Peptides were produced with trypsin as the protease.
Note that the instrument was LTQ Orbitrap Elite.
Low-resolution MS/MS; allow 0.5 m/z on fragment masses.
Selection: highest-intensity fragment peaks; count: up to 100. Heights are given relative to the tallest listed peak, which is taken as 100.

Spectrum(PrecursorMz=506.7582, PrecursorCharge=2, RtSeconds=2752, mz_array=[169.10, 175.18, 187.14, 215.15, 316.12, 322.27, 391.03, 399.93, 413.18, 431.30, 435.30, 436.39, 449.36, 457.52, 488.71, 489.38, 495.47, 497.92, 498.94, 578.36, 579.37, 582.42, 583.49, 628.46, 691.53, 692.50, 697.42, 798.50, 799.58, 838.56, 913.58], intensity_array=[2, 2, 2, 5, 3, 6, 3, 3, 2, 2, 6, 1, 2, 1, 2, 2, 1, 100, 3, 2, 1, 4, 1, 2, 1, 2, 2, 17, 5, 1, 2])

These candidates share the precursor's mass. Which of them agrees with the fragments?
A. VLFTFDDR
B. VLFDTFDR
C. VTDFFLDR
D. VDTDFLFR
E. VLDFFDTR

Answer: D

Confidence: 99%
Marked peaks:
- y1, 175.18
- y2, 322.27
- y3, 435.30
- y4, 582.42
- y6, 798.50
- y6++, 399.93
- y7, 913.58
- b2, 215.15
- b3, 316.12
- b4, 431.30
- b5, 578.36
- b4-H2O, 413.18
- parent-H2O++, 497.92
- y3 13C, 436.39
- y4 13C, 583.49
- y6 13C, 799.58